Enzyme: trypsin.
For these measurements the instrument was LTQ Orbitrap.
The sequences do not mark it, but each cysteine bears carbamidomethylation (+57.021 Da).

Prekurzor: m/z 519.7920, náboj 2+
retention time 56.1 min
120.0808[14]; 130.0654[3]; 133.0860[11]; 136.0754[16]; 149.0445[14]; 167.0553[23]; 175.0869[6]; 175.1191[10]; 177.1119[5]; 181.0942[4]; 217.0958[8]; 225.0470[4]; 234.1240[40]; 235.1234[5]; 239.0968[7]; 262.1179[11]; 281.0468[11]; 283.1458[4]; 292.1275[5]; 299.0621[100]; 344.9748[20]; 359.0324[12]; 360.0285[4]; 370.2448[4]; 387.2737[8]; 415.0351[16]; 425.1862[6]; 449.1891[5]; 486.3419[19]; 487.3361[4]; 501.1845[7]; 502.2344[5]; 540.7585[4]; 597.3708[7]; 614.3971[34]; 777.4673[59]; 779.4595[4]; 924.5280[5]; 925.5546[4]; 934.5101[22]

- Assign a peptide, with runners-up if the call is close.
  NFYQVLVR
P(correct): 99%

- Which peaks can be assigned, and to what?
  120.0808  imm. F
136.0754  imm. Y
175.1191  y1
234.1240  a2
262.1179  b2
292.1275  internal YQ
370.2448  y3-NH3
387.2737  y3
425.1862  b3
486.3419  y4
597.3708  y5-NH3
614.3971  y5
777.4673  y6
924.5280  y7

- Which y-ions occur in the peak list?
  y1, y3, y4, y5, y6 and y7.